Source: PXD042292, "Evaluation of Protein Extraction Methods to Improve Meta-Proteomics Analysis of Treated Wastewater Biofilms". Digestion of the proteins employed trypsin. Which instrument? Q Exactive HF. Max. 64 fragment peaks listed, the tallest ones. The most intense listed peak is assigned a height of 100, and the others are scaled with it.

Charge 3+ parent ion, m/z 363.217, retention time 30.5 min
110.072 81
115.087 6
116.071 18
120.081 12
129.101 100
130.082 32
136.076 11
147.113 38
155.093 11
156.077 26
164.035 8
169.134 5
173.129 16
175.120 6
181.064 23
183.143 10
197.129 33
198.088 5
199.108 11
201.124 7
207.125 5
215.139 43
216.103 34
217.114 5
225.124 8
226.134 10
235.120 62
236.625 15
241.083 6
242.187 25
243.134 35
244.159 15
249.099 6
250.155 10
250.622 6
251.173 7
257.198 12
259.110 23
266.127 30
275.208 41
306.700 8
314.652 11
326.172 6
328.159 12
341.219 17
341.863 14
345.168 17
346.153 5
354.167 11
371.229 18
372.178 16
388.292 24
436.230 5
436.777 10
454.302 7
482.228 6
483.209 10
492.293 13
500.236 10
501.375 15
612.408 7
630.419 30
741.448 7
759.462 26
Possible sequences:
  SQLEEIIKK - 99%
Modified residues: none
Formula: C48H86N12O16
Monoisotopic mass: 1086.6285 Da
Explained intensity: 30%
Bonds covered: 7 of 8
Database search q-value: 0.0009
Protein match: Universal stress protein F (uspF, P0A4P7)
Residues: 70-78
Protein's organism: Escherichia coli
Observed mass: 1086.629 Da
Residues the ladder does not order: S1-Q2
Peak labels:
110.072 81 ?
115.087 6 ?
116.071 18 ?
120.081 12 ?
129.101 100 y1-H2O
130.082 32 ?
136.076 11 ?
147.113 38 y1
155.093 11 ?
156.077 26 ?
164.035 8 ?
169.134 5 ?
173.129 16 ?
175.120 6 ?
181.064 23 ?
183.143 10 ?
197.129 33 ?
198.088 5 b2-H2O
199.108 11 ?
201.124 7 ?
207.125 5 ?
215.139 43 ?
216.103 34 ?
217.114 5 ?
225.124 8 ?
226.134 10 ?
235.120 62 ?
236.625 15 ?
241.083 6 ?
242.187 25 ?
243.134 35 ?
244.159 15 ?
249.099 6 ?
250.155 10 ?
250.622 6 ?
251.173 7 ?
257.198 12 y2-H2O
259.110 23 ?
266.127 30 ?
275.208 41 y2
306.700 8 ?
314.652 11 ?
326.172 6 ?
328.159 12 ?
341.219 17 ?
341.863 14 ?
345.168 17 ?
346.153 5 ?
354.167 11 ?
371.229 18 y6-H2O(2+)
372.178 16 ?
388.292 24 y3
436.230 5 ?
436.777 10 y7(2+)
454.302 7 ?
482.228 6 ?
483.209 10 ?
492.293 13 y8-NH3(2+)
500.236 10 ?
501.375 15 y4
612.408 7 y5-H2O
630.419 30 y5
741.448 7 y6-H2O
759.462 26 y6